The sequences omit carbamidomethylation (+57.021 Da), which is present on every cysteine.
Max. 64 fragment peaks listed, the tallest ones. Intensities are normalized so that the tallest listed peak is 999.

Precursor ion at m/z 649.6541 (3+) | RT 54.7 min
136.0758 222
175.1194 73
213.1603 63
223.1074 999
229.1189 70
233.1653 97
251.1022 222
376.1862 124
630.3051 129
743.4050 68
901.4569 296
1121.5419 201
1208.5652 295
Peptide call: SYLDFLSGYSALNFGHR
Posterior probability: 90%
Elemental formula: C90H127N23O26
Theoretical neutral mass: 1945.9323 Da
Explained intensity: 94%
Cleavages seen: 7 of 16
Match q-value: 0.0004
From protein: ornithine aminotransferase (RAM_13640, A0A9R0U821)
Species: Amycolatopsis mediterranei
Precursor neutral mass: 1945.940 Da
Fragment ions: 223.1074 (a2); 901.4569 (y8); 1208.5652 (y11); 251.1022 (b2); 136.0758 (immonium Y); 1121.5419 (y10); 630.3051 (y5); 376.1862 (int(LDF)); 175.1194 (y1); 229.1189 (int(LD)); 743.4050 (y6)

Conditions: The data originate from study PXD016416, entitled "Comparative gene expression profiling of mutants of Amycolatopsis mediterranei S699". Sample source (organism): Amycolatopsis mediterranei S699. Experimental condition: material: cells. Proteolysis was carried out with trypsin. Acquisition instrument: Q Exactive.